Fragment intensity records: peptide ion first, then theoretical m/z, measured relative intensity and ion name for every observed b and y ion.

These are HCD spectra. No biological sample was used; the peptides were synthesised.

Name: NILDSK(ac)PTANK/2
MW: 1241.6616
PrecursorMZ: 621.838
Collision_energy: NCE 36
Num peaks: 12
147.113 40 y1
228.134 400 b2
261.156 110 y2
332.193 120 y3
341.218 80 b3
433.241 60 y4
456.245 20 b4
530.293 999 y5
700.399 80 y6
787.431 170 y7
902.458 260 y8
1015.542 280 y9

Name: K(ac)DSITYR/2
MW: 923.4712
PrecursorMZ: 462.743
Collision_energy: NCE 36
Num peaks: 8
175.119 330 y1
286.140 210 b2
338.182 120 y2
373.172 150 b3
439.230 330 y3
552.314 150 y4
639.346 999 y5
754.373 809 y6

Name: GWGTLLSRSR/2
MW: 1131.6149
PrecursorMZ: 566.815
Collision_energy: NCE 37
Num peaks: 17
175.119 638 y1
244.108 999 b2
262.151 193 y2
301.130 217 b3
309.688 72 y5 2+
366.230 156 y6 2+
416.754 169 y7 2+
418.252 48 y3
445.264 445 y8 2+
505.284 253 y4
515.261 60 b5
538.304 385 y9 2+
618.368 301 y5
731.452 180 y6
832.500 84 y7
889.521 397 y8
958.510 120 b9

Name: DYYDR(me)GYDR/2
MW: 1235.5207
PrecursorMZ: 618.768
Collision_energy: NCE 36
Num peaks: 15
175.119 739 y1
279.098 190 b2
290.146 30 y2
340.677 689 y5 2+
398.191 60 y6 2+
442.161 30 b3
453.209 30 y3
479.723 50 y7 2+
510.231 310 y4
557.188 10 b4
561.254 999 y8 2+
727.305 30 b5
784.326 90 b6
947.389 150 b7
1062.416 260 b8

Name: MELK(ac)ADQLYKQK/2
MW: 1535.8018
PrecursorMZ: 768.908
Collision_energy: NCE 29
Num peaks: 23
147.113 110 y1
261.090 709 b2
275.171 210 y2
374.174 170 b3
403.266 300 y3
544.280 230 b4
566.330 260 y4
582.325 350 y9 2+
615.317 100 b5
638.867 859 y10 2+
679.414 140 y5
703.388 250 y11 2+
730.344 100 b6
807.472 250 y6
858.403 60 b7
922.499 420 y7
971.487 90 b8
993.536 999 y8
1134.550 90 b9
1163.642 440 y9
1276.726 330 y10
1390.703 90 b11
1405.769 20 y11

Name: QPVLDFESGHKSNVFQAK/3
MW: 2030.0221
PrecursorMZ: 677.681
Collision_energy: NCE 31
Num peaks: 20
147.113 230 y1
218.150 295 y2
325.187 26 b3
346.208 141 y3
461.261 90 y8 2+
493.277 179 y4
529.791 90 y9 2+
558.301 38 y10 2+
592.345 26 y5
601.817 333 y11 2+
666.339 295 y12 2+
706.388 90 y6
739.873 551 y13 2+
793.420 410 y7
797.386 999 y14 2+
853.928 487 y15 2+
903.463 333 y16 2+
921.515 218 y8
1058.574 26 y9
1115.596 38 y10

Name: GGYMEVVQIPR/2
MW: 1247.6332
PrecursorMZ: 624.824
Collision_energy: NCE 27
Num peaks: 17
175.119 50 y1
272.172 689 y2
278.114 669 b3
385.256 290 y3
409.154 100 b4
486.271 100 y8 2+
513.314 529 y4
538.197 190 b5
567.802 20 y9 2+
612.383 999 y5
637.265 190 b6
711.451 819 y6
736.333 90 b7
840.494 949 y7
864.392 50 b8
971.534 320 y8
977.476 60 b9

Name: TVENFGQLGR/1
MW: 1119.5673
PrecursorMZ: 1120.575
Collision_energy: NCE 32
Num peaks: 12
175.119 450 y1
201.123 140 b2
232.140 210 y2
330.166 120 b3
345.224 160 y3
444.209 230 b4
530.305 210 y5
591.277 290 b5
677.373 270 y6
776.357 130 b7
791.416 999 y7
889.441 140 b8

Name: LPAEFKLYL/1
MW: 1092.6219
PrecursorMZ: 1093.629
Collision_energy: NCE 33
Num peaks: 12
211.144 240 b2
282.181 250 b3
295.165 90 y2
411.224 889 b4
536.344 220 y4
558.292 450 b5
683.413 90 y5
686.387 999 b6
799.471 759 b7
812.455 40 y6
962.535 330 b8
980.545 80 y8

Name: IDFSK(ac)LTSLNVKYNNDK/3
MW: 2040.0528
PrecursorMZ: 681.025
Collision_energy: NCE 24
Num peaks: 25
147.113 30 y1
229.118 270 b2
376.183 80 y3
440.730 10 y7 2+
463.219 20 b4
490.226 20 y4
497.751 30 y8 2+
554.293 40 y9 2+
597.809 150 y10 2+
633.324 60 b5
648.333 500 y11 2+
653.289 50 y5
704.875 739 y12 2+
746.408 40 b6
781.384 60 y6
789.928 470 y13 2+
833.444 759 y14 2+
880.452 20 y7
890.467 40 b15 2+
906.978 969 y15 2+
934.488 10 b8
964.492 999 y16 2+
994.495 50 y8
1194.611 20 y10
1295.659 50 y11

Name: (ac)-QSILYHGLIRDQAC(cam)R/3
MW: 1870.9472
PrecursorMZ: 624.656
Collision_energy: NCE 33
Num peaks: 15
175.119 180 y1
258.108 300 b2
371.193 140 b3
403.190 20 y6 2+
459.732 30 y7 2+
484.277 60 b4
516.274 20 y8 2+
534.245 200 y4
544.785 300 y9 2+
613.315 579 y10 2+
649.272 30 y5
694.846 759 y11 2+
751.388 999 y12 2+
807.930 210 y13 2+
851.446 989 y14 2+

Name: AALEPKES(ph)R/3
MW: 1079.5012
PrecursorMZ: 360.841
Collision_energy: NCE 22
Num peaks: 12
143.081 549 b2
175.119 70 y1
256.166 50 b3
300.131 20 y4 2+
348.657 999 y5 2+
385.208 290 b4
413.179 80 y6 2+
469.721 529 y7 2+
505.239 340 y8 2+
599.255 20 y4
696.308 689 y5
825.350 30 y6

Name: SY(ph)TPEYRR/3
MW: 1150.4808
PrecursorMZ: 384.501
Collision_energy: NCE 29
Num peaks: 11
175.119 230 y1
247.645 460 y3 2+
312.167 30 y4 2+
331.069 250 b2
360.693 999 y5 2+
411.217 729 y6 2+
432.117 100 b3
494.283 70 y3
532.732 280 y7 2+
623.326 40 y4
720.379 30 y5